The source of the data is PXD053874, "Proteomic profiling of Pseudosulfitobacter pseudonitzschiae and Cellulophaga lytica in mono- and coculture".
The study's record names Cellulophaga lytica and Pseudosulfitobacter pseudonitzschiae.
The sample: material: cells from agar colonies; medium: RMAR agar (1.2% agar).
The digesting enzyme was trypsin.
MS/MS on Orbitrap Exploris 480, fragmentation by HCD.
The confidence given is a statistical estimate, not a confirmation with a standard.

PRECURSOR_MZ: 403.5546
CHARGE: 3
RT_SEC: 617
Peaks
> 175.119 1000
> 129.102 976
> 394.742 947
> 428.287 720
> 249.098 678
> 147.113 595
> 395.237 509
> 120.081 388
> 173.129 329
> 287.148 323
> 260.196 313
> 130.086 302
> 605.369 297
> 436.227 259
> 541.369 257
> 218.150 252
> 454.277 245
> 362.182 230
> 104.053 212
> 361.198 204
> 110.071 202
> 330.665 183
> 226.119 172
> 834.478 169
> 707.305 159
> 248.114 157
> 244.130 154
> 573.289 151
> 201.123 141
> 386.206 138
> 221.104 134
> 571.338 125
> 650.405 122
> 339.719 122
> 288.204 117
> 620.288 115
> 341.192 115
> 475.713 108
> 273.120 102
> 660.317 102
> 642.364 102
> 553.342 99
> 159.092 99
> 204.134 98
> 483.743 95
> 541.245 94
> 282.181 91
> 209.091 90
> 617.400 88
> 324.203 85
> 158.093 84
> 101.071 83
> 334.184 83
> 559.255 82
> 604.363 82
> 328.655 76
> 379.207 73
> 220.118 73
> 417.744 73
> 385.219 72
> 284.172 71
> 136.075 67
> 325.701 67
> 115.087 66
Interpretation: MDKPSPVLGHK 0.99
Elemental formula: C53H89N15O15S | Calculated mass: 1207.6383 Da | Intensity explained: 25% | Backbone bonds with an ion: 7 of 10 | Protein match: Replicative DNA helicase (Celly_2399, F0RH12)
Peak identities: 147.113 y1 | 284.172 y2 | 341.192 y3 | 454.277 y4 | 553.342 y5 | 650.405 y6 | 325.701 y6^2+ | 834.478 y8 | 417.744 y8^2+ | 559.255 b5 | 328.655 b6^2+ | 129.102 y1-H2O | 130.086 y1-NH3 | 541.245 b5-H2O | 104.053 imm(M) | 110.071 imm(H)